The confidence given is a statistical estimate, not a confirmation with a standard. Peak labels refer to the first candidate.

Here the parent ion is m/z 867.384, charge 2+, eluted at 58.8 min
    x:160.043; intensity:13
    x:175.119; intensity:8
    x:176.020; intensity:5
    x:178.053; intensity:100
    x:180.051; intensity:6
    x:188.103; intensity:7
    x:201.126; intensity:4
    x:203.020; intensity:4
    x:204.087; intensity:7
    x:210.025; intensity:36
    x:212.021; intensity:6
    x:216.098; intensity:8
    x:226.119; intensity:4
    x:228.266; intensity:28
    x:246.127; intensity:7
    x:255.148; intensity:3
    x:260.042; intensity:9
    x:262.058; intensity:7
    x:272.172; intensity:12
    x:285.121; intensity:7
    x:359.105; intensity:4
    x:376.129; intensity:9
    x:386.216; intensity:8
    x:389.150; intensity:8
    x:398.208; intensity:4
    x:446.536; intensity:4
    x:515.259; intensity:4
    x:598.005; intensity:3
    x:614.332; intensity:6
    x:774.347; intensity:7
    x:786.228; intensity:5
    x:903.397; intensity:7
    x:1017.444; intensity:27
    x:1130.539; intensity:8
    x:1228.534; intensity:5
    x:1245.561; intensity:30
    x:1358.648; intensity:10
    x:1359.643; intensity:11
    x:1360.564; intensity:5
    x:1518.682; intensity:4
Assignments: 175.119: y1, 272.172: y2, 386.216: y3, 515.259: y4, 614.332: y5, 774.347: y6, 903.397: y7, 1017.444: y8, 1130.539: y9, 1245.561: y10, 1358.648: y11, 1518.682: y12, 216.098: b2, 376.129: b3, 255.148: y2-NH3, 1228.534: y10-NH3, 359.105: b3-NH3, 188.103: a2, 389.150: internal-C[+57.0215]ID, 1359.643: y11 13C
Candidates, best first:
1. NTC[+57.0215]IDINEC[+57.0215]VENPR (0.99)
PTMs: carbamidomethylation on C3 and carbamidomethylation on C9
Formula: C68H112N22O27S2
Matched intensity: 42%
Bonds covered: 12 of 13
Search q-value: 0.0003

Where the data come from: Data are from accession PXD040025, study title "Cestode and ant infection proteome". Organism(s): Temnothorax nylanderi. Digestion enzyme: trypsin. Which instrument and fragmentation? Q Exactive HF and HCD.